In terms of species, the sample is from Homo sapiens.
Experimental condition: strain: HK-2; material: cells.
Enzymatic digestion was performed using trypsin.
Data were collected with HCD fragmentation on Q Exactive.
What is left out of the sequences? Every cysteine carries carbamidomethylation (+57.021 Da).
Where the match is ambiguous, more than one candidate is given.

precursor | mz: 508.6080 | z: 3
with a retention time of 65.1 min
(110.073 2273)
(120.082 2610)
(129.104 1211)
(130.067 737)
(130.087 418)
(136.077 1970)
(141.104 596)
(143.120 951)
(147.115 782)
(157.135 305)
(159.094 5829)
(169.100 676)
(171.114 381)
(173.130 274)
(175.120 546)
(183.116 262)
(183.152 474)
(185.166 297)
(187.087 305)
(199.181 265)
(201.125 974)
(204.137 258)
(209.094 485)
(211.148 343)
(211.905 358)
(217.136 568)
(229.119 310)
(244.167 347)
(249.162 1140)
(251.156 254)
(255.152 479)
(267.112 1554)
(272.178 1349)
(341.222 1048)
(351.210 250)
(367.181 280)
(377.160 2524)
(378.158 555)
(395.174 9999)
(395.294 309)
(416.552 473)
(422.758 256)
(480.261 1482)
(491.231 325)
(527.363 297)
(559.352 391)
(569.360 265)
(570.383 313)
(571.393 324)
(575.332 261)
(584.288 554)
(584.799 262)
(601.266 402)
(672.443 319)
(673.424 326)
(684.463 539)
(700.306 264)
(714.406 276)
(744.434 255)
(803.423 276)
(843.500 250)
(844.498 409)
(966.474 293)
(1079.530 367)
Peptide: YLPALDEFPHPPK
P(correct): 0.90
Mods: none
Molecular formula: C74H106N16O19
Bonds covered: 6 of 12
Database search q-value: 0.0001
Protein match: Gem-associated protein 4 (GEMIN4, P57678)
Protein's organism: Homo sapiens
Residues whose order the peaks leave open: Y1-L2, P3-L5, D6-F8, P9-H10
Fragment annotation: y(1) at 147.115, y(2) at 244.167, y(3) at 341.222, y(3)(2+) at 171.114, y(5) at 575.332, y(8) at 966.474, y(11)(3+) at 416.552, y(1)-H2O at 129.104, y(1)-NH3 at 130.087, a(2) at 249.162, H immonium at 110.073, F immonium at 120.082, Y immonium at 136.077